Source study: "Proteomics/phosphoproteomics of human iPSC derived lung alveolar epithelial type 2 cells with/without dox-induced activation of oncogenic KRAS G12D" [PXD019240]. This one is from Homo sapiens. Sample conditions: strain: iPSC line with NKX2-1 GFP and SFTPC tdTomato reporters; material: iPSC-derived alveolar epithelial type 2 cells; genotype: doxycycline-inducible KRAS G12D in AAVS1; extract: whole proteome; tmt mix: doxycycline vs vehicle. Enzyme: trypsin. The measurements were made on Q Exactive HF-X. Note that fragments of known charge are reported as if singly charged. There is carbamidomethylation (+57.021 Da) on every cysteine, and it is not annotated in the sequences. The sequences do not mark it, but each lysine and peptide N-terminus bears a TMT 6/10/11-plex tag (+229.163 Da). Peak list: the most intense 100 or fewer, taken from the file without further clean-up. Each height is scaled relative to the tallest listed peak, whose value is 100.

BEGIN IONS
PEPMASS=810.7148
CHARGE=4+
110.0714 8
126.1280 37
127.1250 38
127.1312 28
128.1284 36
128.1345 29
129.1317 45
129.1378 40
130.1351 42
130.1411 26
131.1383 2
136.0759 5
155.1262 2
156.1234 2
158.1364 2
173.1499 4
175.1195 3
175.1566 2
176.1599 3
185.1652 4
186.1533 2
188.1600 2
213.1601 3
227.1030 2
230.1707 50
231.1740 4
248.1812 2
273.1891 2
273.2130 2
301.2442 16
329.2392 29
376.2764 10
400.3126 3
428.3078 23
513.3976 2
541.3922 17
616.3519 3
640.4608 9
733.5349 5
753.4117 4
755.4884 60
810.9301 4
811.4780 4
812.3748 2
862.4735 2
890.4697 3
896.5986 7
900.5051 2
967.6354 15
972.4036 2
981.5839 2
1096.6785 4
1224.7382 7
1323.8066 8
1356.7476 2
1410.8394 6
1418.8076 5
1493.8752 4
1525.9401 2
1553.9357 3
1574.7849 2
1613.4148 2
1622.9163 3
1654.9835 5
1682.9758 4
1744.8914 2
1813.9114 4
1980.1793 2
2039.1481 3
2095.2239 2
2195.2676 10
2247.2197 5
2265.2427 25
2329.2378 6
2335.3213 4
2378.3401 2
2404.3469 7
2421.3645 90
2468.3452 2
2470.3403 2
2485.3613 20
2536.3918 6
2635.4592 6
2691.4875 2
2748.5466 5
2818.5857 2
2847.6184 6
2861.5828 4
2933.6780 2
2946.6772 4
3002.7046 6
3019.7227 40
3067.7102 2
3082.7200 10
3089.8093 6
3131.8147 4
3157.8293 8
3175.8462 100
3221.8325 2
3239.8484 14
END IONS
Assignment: VVIVDPETNKEM(ox)SVQEAYKK
Estimated probability: 0.99
Competing matches: n/a
Calculated monoisotopic mass: 3238.8294 Da; Precursor error: +0.2 ppm; Cleavages seen: 16 of 19; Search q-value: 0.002; From protein: Desmoplakin (DSP, P15924); Residues: 2466-2485; Taxon: Homo sapiens; Stretches of unproven order: P6-E7, T8-K10
Peak annotations: 126.1280 is reporter ion | 127.1250 is reporter ion | 127.1312 is reporter ion | 128.1284 is reporter ion | 128.1345 is reporter ion | 129.1317 is reporter ion | 129.1378 is reporter ion | 130.1351 is reporter ion | 130.1411 is reporter ion | 131.1383 is reporter ion | 136.0759 is imm(Y) | 230.1707 is intact tag | 231.1740 is intact tag+i | 301.2442 is a1 | 329.2392 is b1 | 376.2764 is y1 | 400.3126 is a2 | 428.3078 is b2 | 513.3976 is a3 | 541.3922 is b3 | 640.4608 is b4 | 733.5349 is y2 | 755.4884 is b5 | 896.5986 is y3 | 967.6354 is y4 | 981.5839 is b7 | 1096.6785 is y5 | 1224.7382 is y6 | 1323.8066 is y7 | 1410.8394 is y8 | 1493.8752 is y9-CH4SO | 1525.9401 is a10 | 1553.9357 is b10 | 1622.9163 is y10-CH4SO | 1654.9835 is a11 | 1682.9758 is b11 | 1980.1793 is y11-CH4SO | 2195.2676 is y13-CH4SO | 2421.3645 is y15-CH4SO | 2468.3452 is y15-NH3 | 2485.3613 is y15 | 2536.3918 is y16-CH4SO | 2635.4592 is y17-CH4SO | 2748.5466 is y18-CH4SO | 2847.6184 is y19-CH4SO | 3239.8484 is parent